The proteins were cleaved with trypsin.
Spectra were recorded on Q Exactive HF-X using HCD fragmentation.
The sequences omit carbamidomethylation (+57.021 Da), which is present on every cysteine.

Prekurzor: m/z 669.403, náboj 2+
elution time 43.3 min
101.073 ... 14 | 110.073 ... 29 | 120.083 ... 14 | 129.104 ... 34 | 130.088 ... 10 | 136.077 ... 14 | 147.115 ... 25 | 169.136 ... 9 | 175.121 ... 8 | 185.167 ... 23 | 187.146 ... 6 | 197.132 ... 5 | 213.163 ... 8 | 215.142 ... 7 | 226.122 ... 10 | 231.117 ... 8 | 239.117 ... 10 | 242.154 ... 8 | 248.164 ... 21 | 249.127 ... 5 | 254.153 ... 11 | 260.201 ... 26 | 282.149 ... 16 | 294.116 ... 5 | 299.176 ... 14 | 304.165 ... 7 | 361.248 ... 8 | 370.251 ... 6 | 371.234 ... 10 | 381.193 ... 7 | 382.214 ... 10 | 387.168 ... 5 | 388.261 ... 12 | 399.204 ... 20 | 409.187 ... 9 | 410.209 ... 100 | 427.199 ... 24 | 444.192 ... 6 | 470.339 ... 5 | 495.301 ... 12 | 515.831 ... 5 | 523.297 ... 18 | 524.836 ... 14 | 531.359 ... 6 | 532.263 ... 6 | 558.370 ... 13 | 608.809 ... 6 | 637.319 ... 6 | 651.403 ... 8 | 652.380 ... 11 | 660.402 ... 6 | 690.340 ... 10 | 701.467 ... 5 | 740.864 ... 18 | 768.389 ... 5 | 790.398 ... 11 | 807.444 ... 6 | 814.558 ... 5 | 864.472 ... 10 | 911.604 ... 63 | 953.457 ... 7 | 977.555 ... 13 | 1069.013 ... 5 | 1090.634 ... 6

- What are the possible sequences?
  TSTHPLAVGILTK - secure, 99%

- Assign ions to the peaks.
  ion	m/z
y9	911.604
y1-H2O	129.104
immonium H	110.073
y1	147.115
b4	427.199
y2	248.164
a4	399.204
y10++	524.836
b10	977.555
y1-NH3	130.088
b9	864.472
b4-H2O	409.187
y3	361.248
b11	1090.634
precursor-H2O++	660.402
y5	531.359
b8	807.444
y10-H2O++	515.831
y8	814.558
y7	701.467

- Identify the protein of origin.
  P-type Cu(+) transporter (RAK27_17005, A0AAW9JU17, Carnobacterium maltaromaticum), residues 410 to 422.

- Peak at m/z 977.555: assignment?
  mz=977.555; ion=b10; description=the first 10 residues (TSTHPLAVGI), charge 1+

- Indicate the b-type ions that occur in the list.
  b4, b8, b9, b10 and b11.